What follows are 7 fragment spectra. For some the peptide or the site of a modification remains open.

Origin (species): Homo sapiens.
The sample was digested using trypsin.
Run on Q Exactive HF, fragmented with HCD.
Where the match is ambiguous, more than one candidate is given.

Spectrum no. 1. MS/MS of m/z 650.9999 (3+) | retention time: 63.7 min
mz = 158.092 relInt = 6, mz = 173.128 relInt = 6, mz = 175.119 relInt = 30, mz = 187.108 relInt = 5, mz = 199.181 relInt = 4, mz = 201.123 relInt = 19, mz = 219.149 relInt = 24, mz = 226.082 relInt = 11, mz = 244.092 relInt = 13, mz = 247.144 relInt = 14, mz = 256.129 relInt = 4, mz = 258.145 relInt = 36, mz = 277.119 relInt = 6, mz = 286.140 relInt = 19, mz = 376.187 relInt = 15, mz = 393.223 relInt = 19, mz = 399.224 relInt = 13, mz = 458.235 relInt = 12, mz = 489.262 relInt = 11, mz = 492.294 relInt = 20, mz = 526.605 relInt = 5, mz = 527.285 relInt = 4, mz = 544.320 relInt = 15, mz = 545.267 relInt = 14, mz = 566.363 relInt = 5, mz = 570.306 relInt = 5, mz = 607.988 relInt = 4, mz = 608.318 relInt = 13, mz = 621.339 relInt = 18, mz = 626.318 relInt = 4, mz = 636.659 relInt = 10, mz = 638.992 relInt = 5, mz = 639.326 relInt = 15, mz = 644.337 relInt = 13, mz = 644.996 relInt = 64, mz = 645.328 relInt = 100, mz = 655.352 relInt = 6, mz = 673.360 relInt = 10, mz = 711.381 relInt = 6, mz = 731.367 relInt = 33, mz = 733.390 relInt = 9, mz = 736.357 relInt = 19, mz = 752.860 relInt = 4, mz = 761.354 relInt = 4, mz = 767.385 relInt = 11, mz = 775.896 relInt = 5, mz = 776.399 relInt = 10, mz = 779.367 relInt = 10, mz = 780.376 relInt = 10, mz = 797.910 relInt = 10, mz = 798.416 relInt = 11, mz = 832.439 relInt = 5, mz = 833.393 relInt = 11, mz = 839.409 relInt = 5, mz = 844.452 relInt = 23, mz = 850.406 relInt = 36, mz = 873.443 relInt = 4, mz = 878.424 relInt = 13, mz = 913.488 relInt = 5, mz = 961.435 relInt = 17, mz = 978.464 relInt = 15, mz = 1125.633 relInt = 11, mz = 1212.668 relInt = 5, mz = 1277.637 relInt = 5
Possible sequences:
  ENLELILTQSVENVGVR, carrying a calcium ion in place of two protons (+37.947 Da) at an undetermined site - 40%
Identified fragments: 175.119 (y1) | 544.320 (y5) | 733.390 (y13(2+)) | 797.910 (y14(2+)) | 607.988 (y16(3+)) | 244.092 (b2) | 158.092 (y1-NH3) | 226.082 (b2-H2O) | 644.996 (precursor-H2O(3+)) | 645.328 (precursor-NH3(3+)) | 798.416 (y14(2+)+i)

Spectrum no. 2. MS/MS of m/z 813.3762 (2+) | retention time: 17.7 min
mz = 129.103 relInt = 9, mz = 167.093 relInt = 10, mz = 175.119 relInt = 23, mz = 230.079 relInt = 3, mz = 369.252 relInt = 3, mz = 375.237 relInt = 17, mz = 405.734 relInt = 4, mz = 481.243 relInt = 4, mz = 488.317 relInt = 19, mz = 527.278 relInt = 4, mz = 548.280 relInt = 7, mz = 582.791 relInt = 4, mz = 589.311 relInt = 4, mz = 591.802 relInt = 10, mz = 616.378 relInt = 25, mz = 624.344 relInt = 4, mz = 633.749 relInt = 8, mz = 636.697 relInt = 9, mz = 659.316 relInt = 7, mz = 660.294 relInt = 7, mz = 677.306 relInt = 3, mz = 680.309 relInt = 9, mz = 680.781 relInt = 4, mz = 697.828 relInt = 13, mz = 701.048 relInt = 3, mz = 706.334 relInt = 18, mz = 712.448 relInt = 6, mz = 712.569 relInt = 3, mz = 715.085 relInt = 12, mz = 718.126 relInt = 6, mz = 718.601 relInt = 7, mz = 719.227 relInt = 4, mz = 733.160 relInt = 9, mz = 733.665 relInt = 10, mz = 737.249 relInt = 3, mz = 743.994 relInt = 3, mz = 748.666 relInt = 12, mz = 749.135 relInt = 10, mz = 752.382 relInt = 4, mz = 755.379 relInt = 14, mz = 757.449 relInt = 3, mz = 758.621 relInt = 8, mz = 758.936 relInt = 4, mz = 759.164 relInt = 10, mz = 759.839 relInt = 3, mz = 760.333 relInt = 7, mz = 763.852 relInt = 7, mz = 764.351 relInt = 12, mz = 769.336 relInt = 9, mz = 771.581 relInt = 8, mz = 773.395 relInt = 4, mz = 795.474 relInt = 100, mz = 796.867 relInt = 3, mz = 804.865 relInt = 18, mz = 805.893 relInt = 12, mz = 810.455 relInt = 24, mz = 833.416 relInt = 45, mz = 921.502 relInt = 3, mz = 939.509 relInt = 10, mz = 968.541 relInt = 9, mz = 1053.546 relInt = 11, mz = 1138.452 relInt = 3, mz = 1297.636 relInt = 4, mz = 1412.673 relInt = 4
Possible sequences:
  VDNDENEH[Carbamidomethyl]QLSLR - 40%
Identified fragments: 175.119 (y1) | 375.237 (y3) | 488.317 (y4) | 616.378 (y5) | 810.455 (y6) | 405.734 (y6(2+)) | 939.509 (y7) | 1053.546 (y8) | 527.278 (y8(2+)) | 591.802 (y9(2+)) | 1297.636 (y10) | 706.334 (y11(2+)) | 763.852 (y12(2+)) | 1138.452 (b9) | 921.502 (y7-H2O) | 582.791 (y9-H2O(2+)) | 697.828 (y11-NH3(2+)) | 804.865 (precursor-NH3(2+)) | 764.351 (y12(2+)+i)

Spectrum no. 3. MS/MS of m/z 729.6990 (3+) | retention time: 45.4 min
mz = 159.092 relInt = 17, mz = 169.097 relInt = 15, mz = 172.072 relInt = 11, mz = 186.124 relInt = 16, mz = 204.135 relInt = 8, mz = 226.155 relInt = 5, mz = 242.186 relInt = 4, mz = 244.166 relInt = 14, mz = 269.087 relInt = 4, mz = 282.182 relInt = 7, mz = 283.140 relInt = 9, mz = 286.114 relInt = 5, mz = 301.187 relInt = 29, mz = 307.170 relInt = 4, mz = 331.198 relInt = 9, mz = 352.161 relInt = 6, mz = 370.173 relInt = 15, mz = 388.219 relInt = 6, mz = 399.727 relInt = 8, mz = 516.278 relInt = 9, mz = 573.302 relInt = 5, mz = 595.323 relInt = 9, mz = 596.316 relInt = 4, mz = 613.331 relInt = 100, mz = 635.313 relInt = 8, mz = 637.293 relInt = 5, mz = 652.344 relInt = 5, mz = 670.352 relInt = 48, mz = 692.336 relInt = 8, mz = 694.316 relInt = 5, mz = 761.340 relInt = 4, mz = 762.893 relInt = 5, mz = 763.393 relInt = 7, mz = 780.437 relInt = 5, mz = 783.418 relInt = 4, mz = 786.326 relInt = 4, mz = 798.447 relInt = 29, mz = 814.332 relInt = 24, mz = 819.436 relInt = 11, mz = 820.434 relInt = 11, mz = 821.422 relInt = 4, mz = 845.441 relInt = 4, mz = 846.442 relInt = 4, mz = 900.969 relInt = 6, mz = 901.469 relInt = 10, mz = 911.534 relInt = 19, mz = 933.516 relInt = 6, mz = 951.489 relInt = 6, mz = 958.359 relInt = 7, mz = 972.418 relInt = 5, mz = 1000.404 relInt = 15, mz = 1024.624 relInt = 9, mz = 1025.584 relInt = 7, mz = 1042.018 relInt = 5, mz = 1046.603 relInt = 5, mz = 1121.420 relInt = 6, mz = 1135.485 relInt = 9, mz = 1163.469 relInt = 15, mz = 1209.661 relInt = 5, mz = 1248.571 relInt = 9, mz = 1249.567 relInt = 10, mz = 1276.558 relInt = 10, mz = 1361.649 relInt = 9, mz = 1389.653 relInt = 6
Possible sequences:
  [Carbamidomethyl]-GGGTGGPNHPPAPRGRTASETR - 30%
  GGGTGGPNH[Carbamidomethyl]PPAPRGRTASETR - 5%
Same sequence; the site is what is uncertain.
Identified fragments for the leading candidate: 820.434 (y7) | 900.969 (y17(2+)) | 172.072 (b2) | 901.469 (y17(2+)+i)

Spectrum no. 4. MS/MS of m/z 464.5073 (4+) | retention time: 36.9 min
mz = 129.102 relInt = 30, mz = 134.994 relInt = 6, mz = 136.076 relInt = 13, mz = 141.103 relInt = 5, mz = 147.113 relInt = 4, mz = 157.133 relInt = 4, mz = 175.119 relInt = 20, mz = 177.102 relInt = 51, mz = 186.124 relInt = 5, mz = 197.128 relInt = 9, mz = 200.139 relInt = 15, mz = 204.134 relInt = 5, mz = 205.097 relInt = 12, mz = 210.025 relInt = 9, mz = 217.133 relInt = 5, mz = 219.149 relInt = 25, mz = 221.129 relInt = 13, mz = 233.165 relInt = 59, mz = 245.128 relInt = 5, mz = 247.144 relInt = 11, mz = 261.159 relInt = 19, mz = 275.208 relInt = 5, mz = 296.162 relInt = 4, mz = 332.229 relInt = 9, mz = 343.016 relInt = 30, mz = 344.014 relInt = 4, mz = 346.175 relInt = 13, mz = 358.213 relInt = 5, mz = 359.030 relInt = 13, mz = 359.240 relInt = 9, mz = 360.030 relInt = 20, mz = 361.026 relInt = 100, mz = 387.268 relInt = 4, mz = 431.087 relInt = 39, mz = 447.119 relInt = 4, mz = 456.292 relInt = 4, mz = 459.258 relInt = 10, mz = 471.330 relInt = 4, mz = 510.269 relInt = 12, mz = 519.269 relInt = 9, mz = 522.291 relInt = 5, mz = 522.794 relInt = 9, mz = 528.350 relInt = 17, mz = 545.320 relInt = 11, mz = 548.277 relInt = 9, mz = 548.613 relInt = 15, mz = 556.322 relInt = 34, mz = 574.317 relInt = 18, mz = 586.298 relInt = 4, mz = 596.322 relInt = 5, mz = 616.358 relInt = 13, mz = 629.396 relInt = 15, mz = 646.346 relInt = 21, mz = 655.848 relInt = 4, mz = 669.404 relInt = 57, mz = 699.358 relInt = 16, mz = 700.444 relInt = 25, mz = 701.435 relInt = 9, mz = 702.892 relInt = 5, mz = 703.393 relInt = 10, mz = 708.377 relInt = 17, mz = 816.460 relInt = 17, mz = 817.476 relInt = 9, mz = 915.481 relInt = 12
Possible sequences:
  GFVFITFKEEEPVK[Carbamidomethyl]K - 20%
  GFVFITFKEEE[Carbamidomethyl]PVKK - 5%
  GFVFITFKEE[Carbamidomethyl]EPVKK - 5%
  GFVFITFKE[Carbamidomethyl]EEPVKK - 5%
Same sequence; the site is what is uncertain.
Identified fragments for the leading candidate: 147.113 (y1) | 332.229 (y2) | 528.350 (y4) | 915.481 (y7) | 522.291 (y8(2+)) | 646.346 (y10(2+)) | 702.892 (y11(2+)) | 205.097 (b2) | 129.102 (y1-H2O) | 177.102 (a2)

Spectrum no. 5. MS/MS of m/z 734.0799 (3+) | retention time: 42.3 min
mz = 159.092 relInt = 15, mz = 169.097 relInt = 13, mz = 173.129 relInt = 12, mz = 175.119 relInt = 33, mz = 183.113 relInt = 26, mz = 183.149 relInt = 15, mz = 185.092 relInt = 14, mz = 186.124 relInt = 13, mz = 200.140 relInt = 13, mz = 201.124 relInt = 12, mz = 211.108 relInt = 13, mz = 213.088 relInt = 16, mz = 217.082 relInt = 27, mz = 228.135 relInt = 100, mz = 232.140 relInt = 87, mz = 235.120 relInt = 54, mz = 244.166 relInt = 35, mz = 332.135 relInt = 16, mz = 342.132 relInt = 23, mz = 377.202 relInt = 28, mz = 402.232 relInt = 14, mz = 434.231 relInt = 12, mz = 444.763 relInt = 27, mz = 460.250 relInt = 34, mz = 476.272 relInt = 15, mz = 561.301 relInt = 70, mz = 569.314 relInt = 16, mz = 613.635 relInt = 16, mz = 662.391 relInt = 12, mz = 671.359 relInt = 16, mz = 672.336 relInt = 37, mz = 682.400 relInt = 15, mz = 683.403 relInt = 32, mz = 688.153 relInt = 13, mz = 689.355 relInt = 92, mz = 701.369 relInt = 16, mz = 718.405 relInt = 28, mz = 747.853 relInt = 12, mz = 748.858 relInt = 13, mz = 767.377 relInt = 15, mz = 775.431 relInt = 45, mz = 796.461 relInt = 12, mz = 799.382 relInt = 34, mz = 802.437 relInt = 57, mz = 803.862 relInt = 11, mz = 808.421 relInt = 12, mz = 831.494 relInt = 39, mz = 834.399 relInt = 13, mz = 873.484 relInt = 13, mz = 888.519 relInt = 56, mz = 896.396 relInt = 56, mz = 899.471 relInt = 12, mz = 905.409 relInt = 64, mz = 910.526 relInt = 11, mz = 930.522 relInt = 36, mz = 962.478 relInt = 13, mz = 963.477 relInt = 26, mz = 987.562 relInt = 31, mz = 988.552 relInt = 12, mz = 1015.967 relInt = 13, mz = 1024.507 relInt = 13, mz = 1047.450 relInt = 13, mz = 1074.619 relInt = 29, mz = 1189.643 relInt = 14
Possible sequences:
  INLDKLNVTDSVINK[Carbamidomethyl]VTEK - 70%
Identified fragments: 377.202 (y3) | 476.272 (y4) | 775.431 (y6) | 888.519 (y7) | 444.763 (y7(2+)) | 1074.619 (y9) | 1189.643 (y10) | 228.135 (b2) | 910.526 (b8) | 211.108 (b2-NH3) | 200.140 (a2)

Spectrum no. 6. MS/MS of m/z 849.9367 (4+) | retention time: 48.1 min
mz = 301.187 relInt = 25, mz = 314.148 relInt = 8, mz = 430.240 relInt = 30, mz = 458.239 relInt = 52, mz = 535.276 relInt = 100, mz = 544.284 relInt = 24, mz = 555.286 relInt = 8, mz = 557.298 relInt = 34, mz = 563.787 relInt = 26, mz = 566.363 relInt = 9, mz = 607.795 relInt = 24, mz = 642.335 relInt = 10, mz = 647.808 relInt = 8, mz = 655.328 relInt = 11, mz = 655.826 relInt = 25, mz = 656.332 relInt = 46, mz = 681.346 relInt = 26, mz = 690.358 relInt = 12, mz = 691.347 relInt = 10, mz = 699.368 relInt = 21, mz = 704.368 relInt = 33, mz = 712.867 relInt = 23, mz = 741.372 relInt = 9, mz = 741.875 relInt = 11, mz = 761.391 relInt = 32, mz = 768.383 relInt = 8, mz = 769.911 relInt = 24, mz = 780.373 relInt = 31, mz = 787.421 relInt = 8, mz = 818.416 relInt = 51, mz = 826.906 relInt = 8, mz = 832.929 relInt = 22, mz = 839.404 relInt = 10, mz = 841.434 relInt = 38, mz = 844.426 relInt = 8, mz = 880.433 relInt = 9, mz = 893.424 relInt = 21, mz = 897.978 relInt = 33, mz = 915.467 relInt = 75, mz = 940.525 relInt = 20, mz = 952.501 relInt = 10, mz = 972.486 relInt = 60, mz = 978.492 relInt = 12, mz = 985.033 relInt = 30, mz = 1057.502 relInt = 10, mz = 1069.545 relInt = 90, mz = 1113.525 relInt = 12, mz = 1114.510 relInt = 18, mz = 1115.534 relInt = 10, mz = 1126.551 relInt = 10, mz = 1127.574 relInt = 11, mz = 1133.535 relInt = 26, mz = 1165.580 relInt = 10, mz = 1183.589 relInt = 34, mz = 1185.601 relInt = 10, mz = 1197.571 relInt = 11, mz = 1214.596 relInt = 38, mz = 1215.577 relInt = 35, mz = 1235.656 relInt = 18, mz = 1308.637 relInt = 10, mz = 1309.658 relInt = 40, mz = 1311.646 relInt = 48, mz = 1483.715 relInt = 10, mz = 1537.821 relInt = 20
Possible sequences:
  RK[Carbamidomethyl]ELEQVC[Carbamidomethyl]NPIISGLYQGAGGPGPGGFGAQGPK - 25%
  RKE[Carbamidomethyl]LEQVC[Carbamidomethyl]NPIISGLYQGAGGPGPGGFGAQGPK - 15%
  RKELE[Carbamidomethyl]QVC[Carbamidomethyl]NPIISGLYQGAGGPGPGGFGAQGPK - 15%
  [Carbamidomethyl]-RKELEQVC[Carbamidomethyl]NPIISGLYQGAGGPGPGGFGAQGPK - 15%
Same sequence; the site is what is uncertain.
Identified fragments for the leading candidate: 301.187 (y3) | 557.298 (y6) | 704.368 (y7) | 761.391 (y8) | 818.416 (y9) | 915.467 (y10) | 458.239 (y10(2+)) | 972.486 (y11) | 1069.545 (y12) | 535.276 (y12(2+)) | 1126.551 (y13) | 563.787 (y13(2+)) | 1183.589 (y14) | 940.525 (b7) | 1214.596 (b9) | 607.795 (b9(2+)) | 1311.646 (b10) | 656.332 (b10(2+)) | 712.867 (b11(2+)) | 1537.821 (b12) | 841.434 (b14(2+)) | 897.978 (b15(2+)) | 978.492 (y22-NH3(2+)) | 1197.571 (b9-NH3) | 647.808 (b10-NH3(2+)) | 832.929 (b14-NH3(2+)) | 1127.574 (b20-NH3(2+)) | 1309.658 (b25-H2O(2+)) | 314.148 (int(QGAG))

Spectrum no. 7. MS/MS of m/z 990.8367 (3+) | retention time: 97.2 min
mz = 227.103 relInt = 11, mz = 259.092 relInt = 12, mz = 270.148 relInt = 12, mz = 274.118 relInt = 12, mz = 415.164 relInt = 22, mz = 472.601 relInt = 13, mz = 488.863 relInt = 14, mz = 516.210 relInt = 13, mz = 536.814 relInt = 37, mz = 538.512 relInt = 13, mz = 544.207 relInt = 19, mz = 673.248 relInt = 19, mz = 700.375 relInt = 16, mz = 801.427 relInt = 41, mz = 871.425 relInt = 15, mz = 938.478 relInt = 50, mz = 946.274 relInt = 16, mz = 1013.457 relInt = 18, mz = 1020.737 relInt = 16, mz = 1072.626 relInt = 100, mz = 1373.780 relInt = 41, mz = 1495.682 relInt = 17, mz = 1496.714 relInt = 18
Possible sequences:
  C[Pyro-carbamidomethyl]SALEELNLENNNISTLPESLLSSLVK - 35%
Identified fragments: 1072.626 (y10) | 536.814 (y10(2+)) | 1373.780 (y13) | 415.164 (b4) | 544.207 (b5) | 673.248 (b6) | 1013.457 (b9) | 516.210 (a5) | 227.103 (int(PE)) | 259.092 (int(EE))